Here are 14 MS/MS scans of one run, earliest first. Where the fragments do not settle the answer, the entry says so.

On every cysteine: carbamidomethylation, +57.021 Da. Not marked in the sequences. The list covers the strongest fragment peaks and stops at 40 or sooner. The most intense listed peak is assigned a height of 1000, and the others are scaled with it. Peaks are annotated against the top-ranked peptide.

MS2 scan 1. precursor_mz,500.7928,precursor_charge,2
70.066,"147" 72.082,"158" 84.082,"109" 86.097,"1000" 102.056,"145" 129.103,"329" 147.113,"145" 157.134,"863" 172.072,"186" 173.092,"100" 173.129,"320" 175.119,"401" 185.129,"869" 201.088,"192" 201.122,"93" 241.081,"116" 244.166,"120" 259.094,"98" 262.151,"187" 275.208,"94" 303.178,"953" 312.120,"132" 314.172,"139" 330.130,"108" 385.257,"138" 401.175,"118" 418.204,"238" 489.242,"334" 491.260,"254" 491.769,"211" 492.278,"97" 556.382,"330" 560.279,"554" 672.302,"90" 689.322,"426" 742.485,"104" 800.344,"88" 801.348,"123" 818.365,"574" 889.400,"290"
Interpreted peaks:
  86.097 imm L/I
  556.382 y5
  129.103 y1-H2O
  172.072 b2
  72.082 imm V
  70.066 imm P
  147.113 y1
  84.082 imm K-NH3
  742.485 y7
  492.278 prec-NH3²⁺
  275.208 y2
Proposed sequence: NGSSVPAIKK (near certain, 99%)
Likely co-fragmented peptide: LAEEAADQR, 2+, precursor 501.75. Ions: y1 175.119, b2 185.129, y2 303.178, b3 314.172, y3 418.204, y4 489.242, y5 560.279, y6 689.322, y7 818.365, y8 889.400

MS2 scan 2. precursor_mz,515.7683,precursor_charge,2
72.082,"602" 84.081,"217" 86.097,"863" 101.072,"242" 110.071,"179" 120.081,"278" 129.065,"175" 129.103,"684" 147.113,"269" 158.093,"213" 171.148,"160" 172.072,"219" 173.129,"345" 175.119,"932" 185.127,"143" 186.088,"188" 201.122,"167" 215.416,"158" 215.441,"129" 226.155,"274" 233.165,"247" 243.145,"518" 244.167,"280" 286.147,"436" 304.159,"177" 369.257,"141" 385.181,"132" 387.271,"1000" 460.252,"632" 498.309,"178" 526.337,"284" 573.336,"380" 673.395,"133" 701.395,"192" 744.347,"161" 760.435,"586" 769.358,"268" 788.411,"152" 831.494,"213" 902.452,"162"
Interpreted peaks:
  175.119 y1
  86.097 imm L/I
  460.252 y4
  72.082 imm V
  286.147 y2-H2O
  573.336 y5
  101.072 a2
  172.072 internal GGG
  158.093 a3
  701.395 y6
  186.088 b3
  304.159 y2
  129.065 b2
Proposed sequence: AGGGSQLGVER (near certain, 99%)

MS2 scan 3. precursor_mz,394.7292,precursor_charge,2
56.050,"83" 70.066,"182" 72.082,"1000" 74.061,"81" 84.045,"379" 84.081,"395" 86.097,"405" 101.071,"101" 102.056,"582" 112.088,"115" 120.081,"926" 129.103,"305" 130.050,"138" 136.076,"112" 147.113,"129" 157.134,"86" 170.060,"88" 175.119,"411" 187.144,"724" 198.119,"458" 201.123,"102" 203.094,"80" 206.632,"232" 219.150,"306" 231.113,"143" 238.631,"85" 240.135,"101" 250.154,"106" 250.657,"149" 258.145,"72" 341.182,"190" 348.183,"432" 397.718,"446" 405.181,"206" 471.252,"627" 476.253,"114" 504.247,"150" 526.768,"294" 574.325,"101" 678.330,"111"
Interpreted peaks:
  187.144 a2
  86.097 imm L/I
  84.081 imm K-NH3
  84.045 imm Q-NH3
  129.103 y1-H2O
  147.113 y1
  201.123 y2-NH3
  574.325 y5
  101.071 imm Q
  74.061 a1
Proposed sequence: TIQDLAK (very likely, 85%)

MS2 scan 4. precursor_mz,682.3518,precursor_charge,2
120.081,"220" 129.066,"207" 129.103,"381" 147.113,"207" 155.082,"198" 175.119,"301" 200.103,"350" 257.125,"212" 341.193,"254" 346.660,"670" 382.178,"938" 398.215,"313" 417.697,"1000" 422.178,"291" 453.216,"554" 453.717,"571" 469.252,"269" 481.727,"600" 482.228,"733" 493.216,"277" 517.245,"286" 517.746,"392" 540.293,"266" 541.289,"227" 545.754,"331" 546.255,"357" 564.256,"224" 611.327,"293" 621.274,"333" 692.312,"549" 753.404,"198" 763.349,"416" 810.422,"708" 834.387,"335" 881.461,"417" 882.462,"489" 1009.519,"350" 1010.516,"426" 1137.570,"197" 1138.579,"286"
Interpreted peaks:
  417.697 y7-NH3²⁺
  481.727 y8-NH3²⁺
  834.387 y7-NH3
  175.119 y1
  120.081 imm F
Proposed sequence: IRDQLSEEFAR (toss-up, 60%)

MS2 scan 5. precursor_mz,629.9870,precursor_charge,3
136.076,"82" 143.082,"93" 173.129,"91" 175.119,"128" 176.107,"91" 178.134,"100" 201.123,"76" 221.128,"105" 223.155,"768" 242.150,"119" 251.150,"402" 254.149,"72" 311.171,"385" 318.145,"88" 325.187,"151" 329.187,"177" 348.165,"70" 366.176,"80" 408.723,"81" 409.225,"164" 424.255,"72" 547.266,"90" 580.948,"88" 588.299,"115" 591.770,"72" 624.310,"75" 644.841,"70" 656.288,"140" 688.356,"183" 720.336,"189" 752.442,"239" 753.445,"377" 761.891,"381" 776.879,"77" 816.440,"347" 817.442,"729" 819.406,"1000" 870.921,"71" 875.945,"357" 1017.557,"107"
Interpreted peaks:
  819.406 y15²⁺
  223.155 a2
  251.150 b2
  761.891 y14²⁺
  875.945 y16²⁺
  688.356 y13²⁺
  175.119 y1
  588.299 y11²⁺
  173.129 internal SI-CO
  318.145 internal PYG
  136.076 imm Y
  366.176 b3
  201.123 internal SI
  624.310 prec-NH3³⁺
  644.841 y12²⁺
  348.165 b3-H2O
Proposed sequence: HIDFSITSPYGQGRPGR (near certain, 99%)

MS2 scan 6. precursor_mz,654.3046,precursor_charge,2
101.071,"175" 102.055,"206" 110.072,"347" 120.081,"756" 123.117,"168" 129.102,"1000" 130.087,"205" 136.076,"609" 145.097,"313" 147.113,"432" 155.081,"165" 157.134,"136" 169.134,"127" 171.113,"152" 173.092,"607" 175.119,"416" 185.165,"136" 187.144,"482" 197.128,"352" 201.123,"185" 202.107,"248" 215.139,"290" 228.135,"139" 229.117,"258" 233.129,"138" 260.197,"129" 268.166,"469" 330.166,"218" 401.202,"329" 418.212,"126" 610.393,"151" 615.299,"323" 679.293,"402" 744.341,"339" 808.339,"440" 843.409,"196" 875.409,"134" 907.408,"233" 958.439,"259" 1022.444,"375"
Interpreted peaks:
  173.092 b2
  268.166 b3-H2O
  808.339 y6
  175.119 y1
  679.293 y5
  1022.444 y8
  744.341 y6-CH4SO
  401.202 b4
  615.299 y5-CH4SO
  145.097 a2
  958.439 y8-CH4SO
  907.408 y7
  330.166 internal TLD
  102.055 imm E
  843.409 y7-CH4SO
  155.081 b2-H2O
Proposed sequence: ATLDVEGNWM(ox)R (near certain, 99%)

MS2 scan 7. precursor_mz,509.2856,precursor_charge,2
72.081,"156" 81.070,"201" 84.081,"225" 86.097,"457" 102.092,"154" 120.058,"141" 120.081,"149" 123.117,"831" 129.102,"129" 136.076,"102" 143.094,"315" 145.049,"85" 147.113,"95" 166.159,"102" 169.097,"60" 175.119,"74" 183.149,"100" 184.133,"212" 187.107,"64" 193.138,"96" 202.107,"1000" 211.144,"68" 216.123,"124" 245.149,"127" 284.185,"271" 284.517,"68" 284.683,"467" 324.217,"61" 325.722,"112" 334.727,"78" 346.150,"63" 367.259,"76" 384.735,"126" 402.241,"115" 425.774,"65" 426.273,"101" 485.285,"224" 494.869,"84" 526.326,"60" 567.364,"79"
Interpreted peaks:
  86.097 imm L/I
  84.081 imm K-NH3
  72.081 imm V
  129.102 y1-H2O
  402.241 y7²⁺
  147.113 y1
  187.107 a2
Proposed sequence: VDPLVSLM(ox)K (very likely, 90%)

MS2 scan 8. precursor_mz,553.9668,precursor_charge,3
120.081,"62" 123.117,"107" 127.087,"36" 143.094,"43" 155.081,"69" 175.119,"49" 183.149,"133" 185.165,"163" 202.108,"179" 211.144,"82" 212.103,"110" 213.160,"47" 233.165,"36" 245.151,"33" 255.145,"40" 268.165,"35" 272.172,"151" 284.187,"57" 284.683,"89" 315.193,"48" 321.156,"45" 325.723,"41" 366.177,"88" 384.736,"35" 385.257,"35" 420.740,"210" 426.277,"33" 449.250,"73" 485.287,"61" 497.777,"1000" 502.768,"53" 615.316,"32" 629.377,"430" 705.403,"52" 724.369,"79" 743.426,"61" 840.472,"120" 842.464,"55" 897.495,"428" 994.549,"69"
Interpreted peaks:
  185.165 a2
  724.369 y13²⁺
  120.081 imm F
  842.464 y8
  705.403 y7
  175.119 y1
  213.160 b2
  615.316 y11²⁺
Proposed sequence: VIAFMQQHFAGAALR (very likely, 90%)
Likely co-fragmented peptide: LPGPNPFIPR, 2+, precursor 554.32. Ions: b2 211.144, b3 268.165, y2 272.172, y3 385.257, y5 629.377, y6 743.426, y7 840.472, y8 897.495, y9 994.549

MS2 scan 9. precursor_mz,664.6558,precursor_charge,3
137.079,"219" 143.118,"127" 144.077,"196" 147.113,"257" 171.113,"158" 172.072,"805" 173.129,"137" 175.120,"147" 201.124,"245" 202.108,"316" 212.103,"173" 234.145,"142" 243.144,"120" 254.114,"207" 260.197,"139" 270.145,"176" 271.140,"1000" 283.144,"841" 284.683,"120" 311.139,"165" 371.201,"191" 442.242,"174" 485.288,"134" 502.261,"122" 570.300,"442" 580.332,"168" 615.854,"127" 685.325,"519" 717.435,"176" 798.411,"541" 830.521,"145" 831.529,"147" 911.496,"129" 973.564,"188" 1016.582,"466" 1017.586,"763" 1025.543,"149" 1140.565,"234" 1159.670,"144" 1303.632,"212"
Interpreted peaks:
  271.140 b3
  172.072 b2
  798.411 y8
  685.325 y7
  570.300 y6
  147.113 y1
  201.124 internal VT
  1140.565 y11
  1303.632 y12
  254.114 b3-NH3
  144.077 a2
  371.201 y3
  442.242 y4
  1025.543 y10
  234.145 y2
  173.129 internal VT-CO
  911.496 y9
  243.144 a3
Proposed sequence: NGVVTSMYDNLLDGAAHSK (near certain, 99%)

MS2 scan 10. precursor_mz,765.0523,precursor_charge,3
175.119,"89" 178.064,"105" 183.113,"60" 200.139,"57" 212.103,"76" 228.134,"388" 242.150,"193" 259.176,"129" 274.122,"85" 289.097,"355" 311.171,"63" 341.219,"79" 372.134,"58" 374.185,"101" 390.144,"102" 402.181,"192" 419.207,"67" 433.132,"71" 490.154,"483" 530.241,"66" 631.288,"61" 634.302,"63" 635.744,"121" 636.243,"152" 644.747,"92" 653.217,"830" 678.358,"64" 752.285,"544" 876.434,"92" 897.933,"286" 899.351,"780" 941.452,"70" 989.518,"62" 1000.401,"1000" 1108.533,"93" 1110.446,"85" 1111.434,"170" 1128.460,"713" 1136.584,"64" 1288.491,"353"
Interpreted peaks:
  228.134 b2
  897.933 y16²⁺
  876.434 y7
  341.219 b3
  941.452 y17²⁺
  1136.584 y9
  634.302 y5
  989.518 y8
  200.139 a2
Proposed sequence: LNIASPGTGSQMFIEIDDEKK (very likely, 90%)

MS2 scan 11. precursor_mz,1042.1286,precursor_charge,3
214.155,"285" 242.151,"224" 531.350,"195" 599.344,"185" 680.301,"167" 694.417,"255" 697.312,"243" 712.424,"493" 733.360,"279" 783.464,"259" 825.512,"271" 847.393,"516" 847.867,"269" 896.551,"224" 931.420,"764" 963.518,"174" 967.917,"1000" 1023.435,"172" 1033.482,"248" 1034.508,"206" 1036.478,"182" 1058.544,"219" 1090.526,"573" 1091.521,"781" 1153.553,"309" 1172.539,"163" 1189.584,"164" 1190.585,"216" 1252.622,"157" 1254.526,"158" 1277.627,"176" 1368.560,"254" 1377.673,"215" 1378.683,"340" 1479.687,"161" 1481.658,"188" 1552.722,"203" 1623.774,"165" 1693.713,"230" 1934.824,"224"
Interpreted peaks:
  967.917 y16²⁺
  931.420 y7
  214.155 a2
  1368.560 y10
  697.312 y5
  1693.713 y13
  242.151 b2
  1934.824 y16
  1481.658 y11
  1023.435 y17-H2O²⁺
  1172.539 b10-H2O
  1254.526 y9
Proposed sequence: QLWGTEAFQEPGSPDINYCPHCFQSR (very likely, 90%)

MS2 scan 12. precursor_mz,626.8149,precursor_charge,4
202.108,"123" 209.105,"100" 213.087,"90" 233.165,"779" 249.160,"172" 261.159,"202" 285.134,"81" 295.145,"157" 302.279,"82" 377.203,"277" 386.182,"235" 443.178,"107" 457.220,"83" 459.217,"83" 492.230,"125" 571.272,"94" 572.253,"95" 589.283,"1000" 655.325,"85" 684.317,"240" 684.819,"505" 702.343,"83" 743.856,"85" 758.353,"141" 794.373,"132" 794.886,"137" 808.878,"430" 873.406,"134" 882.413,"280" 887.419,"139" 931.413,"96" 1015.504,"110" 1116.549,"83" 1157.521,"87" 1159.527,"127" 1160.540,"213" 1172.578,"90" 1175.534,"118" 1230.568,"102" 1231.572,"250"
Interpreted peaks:
  684.317 y5-H2O
  249.160 a2
  887.419 y13²⁺
  794.373 y12²⁺
  743.856 y11²⁺
  459.217 y3
  702.343 y5
Proposed sequence: IYVGNLAWTVEWQELKDHM(ox)R (very likely, 90%)

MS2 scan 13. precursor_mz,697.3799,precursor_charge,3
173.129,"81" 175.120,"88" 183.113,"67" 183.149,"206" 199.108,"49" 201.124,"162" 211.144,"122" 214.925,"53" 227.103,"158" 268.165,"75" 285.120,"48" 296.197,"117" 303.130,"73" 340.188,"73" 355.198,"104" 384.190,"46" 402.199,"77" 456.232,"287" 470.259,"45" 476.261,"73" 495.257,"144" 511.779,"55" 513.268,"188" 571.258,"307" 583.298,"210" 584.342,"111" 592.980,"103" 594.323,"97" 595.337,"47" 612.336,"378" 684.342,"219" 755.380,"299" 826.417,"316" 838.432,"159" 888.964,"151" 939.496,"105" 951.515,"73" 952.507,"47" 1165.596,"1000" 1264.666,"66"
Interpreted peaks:
  1165.596 y11
  826.417 y8
  571.258 y5
  755.380 y7
  456.232 y4
  684.342 y6
  583.298 y11²⁺
  183.149 internal IP-CO
  513.268 internal PLGSSA
  201.124 b2
  227.103 internal PE
  888.964 y18²⁺
  211.144 internal IP
  296.197 b3-H2O
  939.496 y9
  355.198 internal PLGS
  592.980 y18³⁺
  175.120 y1
  173.129 a2
  268.165 internal PLG
  303.130 internal GSSA
  340.188 internal PEI
  183.113 b2-H2O
  1264.666 y12
  199.108 internal PE-CO
  470.259 y9²⁺
Proposed sequence: ISIPLGSSAVPEIAAIDGSHR (near certain, 99%)

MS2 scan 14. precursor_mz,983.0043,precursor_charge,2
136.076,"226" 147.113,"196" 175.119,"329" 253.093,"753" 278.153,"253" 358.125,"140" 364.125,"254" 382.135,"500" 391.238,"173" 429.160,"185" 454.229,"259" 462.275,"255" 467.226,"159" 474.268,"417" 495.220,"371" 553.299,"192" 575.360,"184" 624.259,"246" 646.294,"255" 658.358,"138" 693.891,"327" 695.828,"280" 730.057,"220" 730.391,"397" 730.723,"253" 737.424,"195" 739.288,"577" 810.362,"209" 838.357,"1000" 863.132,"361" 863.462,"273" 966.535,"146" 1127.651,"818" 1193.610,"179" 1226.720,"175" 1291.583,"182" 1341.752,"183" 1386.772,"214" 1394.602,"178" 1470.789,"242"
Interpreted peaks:
  838.357 b7
  1127.651 y10
  253.093 b2
  739.288 b6
  382.135 b3
  495.220 b4
  695.828 b12²⁺
  454.229 internal PNLE
  462.275 y4
  646.294 b11²⁺
  364.125 b3-H2O
  278.153 y2
  624.259 b5
  1470.789 y13
  810.362 a7
  147.113 y1
  553.299 internal PNLEV
  575.360 y5
  1341.752 y12
  1291.583 b11
  1226.720 y11
  391.238 y3
  467.226 a4
Proposed sequence: HDEIEDVPNLEVLALMK (near certain, 99%)

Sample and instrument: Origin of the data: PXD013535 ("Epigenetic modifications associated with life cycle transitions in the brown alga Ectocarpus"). Species of origin: Ectocarpus siliculosus. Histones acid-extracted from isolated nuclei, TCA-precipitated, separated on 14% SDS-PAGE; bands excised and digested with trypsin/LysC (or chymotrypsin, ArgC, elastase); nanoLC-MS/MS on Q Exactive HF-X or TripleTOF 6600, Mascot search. The sample: strain: Ec32; material: histones from isolated nuclei; extract: acid-extracted histones, SDS-PAGE gel band, protease digest. Proteins were subjected to digestion with trypsin. Fragmentation: HCD; instrument: Q Exactive HF-X.